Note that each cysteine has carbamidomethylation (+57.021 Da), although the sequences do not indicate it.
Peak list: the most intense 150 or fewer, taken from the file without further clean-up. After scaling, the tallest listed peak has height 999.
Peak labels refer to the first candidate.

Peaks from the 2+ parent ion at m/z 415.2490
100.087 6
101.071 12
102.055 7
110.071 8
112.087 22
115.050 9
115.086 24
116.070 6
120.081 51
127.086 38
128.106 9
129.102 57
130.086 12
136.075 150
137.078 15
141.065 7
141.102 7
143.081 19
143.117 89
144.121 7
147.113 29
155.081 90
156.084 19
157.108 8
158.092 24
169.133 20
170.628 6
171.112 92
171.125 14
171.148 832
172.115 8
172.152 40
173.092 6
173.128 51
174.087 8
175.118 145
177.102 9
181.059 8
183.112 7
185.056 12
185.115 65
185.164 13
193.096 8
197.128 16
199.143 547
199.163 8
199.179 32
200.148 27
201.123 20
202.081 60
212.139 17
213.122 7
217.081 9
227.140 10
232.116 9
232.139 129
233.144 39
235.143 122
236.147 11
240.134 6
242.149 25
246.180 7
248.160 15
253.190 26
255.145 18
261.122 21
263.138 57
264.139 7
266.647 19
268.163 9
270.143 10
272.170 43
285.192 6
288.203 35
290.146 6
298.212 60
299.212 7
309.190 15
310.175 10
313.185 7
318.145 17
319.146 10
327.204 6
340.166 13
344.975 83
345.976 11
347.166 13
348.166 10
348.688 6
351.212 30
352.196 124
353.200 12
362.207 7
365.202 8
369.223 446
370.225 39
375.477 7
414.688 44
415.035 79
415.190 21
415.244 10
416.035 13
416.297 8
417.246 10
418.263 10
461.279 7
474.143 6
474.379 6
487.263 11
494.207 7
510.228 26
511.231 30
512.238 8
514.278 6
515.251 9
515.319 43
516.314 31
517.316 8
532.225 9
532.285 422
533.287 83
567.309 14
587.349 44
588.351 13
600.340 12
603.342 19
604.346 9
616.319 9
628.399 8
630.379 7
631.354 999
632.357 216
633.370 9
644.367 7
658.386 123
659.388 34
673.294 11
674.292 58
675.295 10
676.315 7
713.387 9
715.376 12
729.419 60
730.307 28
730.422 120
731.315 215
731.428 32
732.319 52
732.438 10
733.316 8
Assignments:
175.118: y1
272.170: y2
369.223: y3
532.285: y4
266.647: y4++
631.354: y5
730.422: y6
199.143: b2
298.212: b3
461.279: b4
157.108: y1-H2O
158.092: y1-NH3
255.145: y2-NH3
351.212: y3-H2O
352.196: y3-NH3
514.278: y4-H2O
171.148: a2
235.143: internal VY-CO
261.122: internal YP
263.138: internal VY
362.207: internal VVY
112.087: imm. R-NH3
136.075: imm. Y
137.078: imm. Y isotope
172.152: a2 isotope
200.148: b2 isotope
236.147: internal VY-CO isotope
264.139: internal VY isotope
299.212: b3 isotope
353.200: y3-NH3 isotope
370.225: y3 isotope
533.287: y4 isotope
632.357: y5 isotope
731.428: y6 isotope
732.438: y6 2nd isotope
Proposed peptides: {"VVVYPPR": "99%"}
Theoretical neutral mass: 828.4858 Da | Neutral mass: 828.483 Da

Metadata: The sample was prepared from Marchantia polymorpha. Sample conditions: run type: fraction series; material: thallus with rhizoids; pooled conditions: Tak-1, Tak-2, Mpfer-1, Mpmri-1; extract: strong cation exchange fractionation; fraction: SCX fraction 7. The digesting enzyme was trypsin. Instrument: Q Exactive Plus (fragmentation by HCD).